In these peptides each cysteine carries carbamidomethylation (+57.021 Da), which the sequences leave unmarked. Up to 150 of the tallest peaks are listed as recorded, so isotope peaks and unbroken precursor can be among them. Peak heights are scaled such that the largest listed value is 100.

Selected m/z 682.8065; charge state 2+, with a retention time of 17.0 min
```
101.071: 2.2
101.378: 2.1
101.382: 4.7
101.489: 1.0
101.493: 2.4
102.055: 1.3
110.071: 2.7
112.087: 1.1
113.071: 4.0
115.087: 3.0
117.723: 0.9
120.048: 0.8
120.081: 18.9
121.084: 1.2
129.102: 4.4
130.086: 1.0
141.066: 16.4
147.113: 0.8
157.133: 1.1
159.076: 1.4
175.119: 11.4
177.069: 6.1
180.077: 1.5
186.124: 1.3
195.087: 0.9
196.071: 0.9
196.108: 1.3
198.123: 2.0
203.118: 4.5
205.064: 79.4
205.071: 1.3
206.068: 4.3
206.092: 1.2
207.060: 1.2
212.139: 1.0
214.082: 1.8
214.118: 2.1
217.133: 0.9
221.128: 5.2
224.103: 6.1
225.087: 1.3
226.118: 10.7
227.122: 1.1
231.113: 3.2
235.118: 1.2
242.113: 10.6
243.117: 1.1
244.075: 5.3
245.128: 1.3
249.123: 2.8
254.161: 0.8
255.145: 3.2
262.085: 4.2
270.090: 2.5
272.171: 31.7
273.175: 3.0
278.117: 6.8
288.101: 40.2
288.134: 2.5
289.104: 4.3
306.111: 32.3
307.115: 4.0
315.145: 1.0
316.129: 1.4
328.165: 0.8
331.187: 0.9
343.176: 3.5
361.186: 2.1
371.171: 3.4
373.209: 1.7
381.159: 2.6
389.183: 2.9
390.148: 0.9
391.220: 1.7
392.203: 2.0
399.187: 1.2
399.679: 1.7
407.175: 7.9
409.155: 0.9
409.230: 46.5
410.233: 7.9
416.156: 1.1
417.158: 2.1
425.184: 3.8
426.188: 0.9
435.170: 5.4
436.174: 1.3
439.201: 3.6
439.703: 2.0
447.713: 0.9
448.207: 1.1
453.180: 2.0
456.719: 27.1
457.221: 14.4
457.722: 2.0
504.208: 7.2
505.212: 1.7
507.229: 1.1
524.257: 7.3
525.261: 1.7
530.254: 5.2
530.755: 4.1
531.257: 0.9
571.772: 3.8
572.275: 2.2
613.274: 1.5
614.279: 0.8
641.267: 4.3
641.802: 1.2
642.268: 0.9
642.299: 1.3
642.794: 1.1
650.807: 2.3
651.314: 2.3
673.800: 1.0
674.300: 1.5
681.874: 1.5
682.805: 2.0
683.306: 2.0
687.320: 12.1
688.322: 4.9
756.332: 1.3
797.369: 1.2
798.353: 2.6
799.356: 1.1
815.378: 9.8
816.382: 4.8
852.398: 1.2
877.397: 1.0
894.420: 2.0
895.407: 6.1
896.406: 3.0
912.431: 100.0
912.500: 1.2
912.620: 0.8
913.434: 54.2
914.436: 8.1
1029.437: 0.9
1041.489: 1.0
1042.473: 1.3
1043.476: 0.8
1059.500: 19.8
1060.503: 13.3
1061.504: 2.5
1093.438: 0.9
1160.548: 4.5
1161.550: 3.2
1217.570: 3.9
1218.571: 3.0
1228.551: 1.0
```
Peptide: M(+15.99)GTFPQYDHPR
Assignment confidence: high, 99%
Competing matches: -
Modifications: oxidation on M1 | Formula: C60H85N17O18S | Matched intensity: 87% | Cleavages seen: 10 of 10 | Source protein: Aldehyde-alcohol dehydrogenase (Cthe_0423, A3DCI2) | Order not fixed by the main ion series: none
Ions assigned: 912.431 -> y(7), 205.064 -> b(2), 913.434 -> y(7) iso1, 409.230 -> y(3), 288.101 -> b(3)-H2O, 306.111 -> b(3), 272.171 -> y(2), 456.719 -> y(7)^2+, 1059.500 -> y(8), 120.081 -> immonium F, 141.066 -> b(2)-CH4SO, 457.221 -> y(7)^2+ iso1, 1060.503 -> y(8) iso1, 687.320 -> y(5), 175.119 -> y(1), 226.118 -> internal PQ, 242.113 -> b(3)-CH4SO, 815.378 -> y(6), 914.436 -> y(7) iso2, 410.233 -> y(3) iso1, 524.257 -> y(4), 504.208 -> internal PQYD, 278.117 -> a(3), 177.069 -> a(2), 895.407 -> y(7)-NH3, 435.170 -> b(4)-H2O, 530.254 -> y(8)^2+, 221.128 -> internal TF-CO, 688.322 -> y(5) iso1, 816.382 -> y(6) iso1, 1160.548 -> y(9), 206.068 -> b(2) iso1, 641.267 -> internal PQYDH, 289.104 -> b(3)-H2O iso1, 530.755 -> y(8)^2+ iso1, 307.115 -> b(3) iso1, 1217.570 -> y(10), 571.772 -> y(9)-H2O^2+, 425.184 -> a(4), 255.145 -> y(2)-NH3, 1161.550 -> y(9) iso1, 231.113 -> internal TF-H2O, 273.175 -> y(2) iso1, 896.406 -> y(7)-NH3 iso1, 1218.571 -> y(10) iso1, 389.183 -> b(4)-CH4SO, 249.123 -> internal TF, 110.071 -> immonium H, 798.353 -> y(6)-NH3, 1061.504 -> y(8) iso2, 651.314 -> p-CH4SO^2+ iso1, 650.807 -> p-CH4SO^2+, 101.071 -> immonium Q, 572.275 -> y(9)-H2O^2+ iso1, 453.180 -> b(4), 683.306 -> p^2+ iso1, 682.805 -> p^2+, 392.203 -> y(3)-NH3, 894.420 -> y(7)-H2O, 457.722 -> y(7)^2+ iso2, 198.123 -> internal PQ-CO, 399.679 -> y(6)-NH3^2+, 505.212 -> internal PQYD iso1, 391.220 -> y(3)-H2O, 525.261 -> y(4) iso1, 674.300 -> p-H2O^2+ iso1, 159.076 -> internal GT, 245.128 -> internal FP, 436.174 -> b(4)-H2O iso1, 1042.473 -> y(8)-NH3, 121.084 -> immonium F iso1, 235.118 -> internal HP, 399.187 -> y(6)-H2O^2+, 797.369 -> y(6)-H2O, 416.156 -> internal YDH, 507.229 -> y(4)-NH3, 243.117 -> b(3)-CH4SO iso1, 227.122 -> internal PQ iso1, 799.356 -> y(6)-NH3 iso1, 112.087 -> immonium R-NH3, 448.207 -> y(7)-NH3^2+, 1041.489 -> y(8)-H2O, 673.800 -> p-H2O^2+, 447.713 -> y(7)-H2O^2+, 1029.437 -> b(9)-CH4SO, 642.268 -> internal PQYDH iso1, 531.257 -> y(8)^2+ iso2, 426.188 -> a(4) iso1, 217.133 -> internal FP-CO, 1093.438 -> b(9), 1043.476 -> y(8)-NH3 iso1, 120.048 -> a(1), 254.161 -> y(2)-H2O

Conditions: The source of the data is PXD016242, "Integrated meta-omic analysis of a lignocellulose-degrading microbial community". Sample details: organism: SEM1b microbial consortium (Ruminiclostridium thermocellum, Coprothermobacter proteolyticus, Methanothermobacter thermautotrophicus and others); material: cells from culture; medium: spruce cellulose medium; time: 23 h. Protein cleavage by trypsin. Setup: Q Exactive, HCD.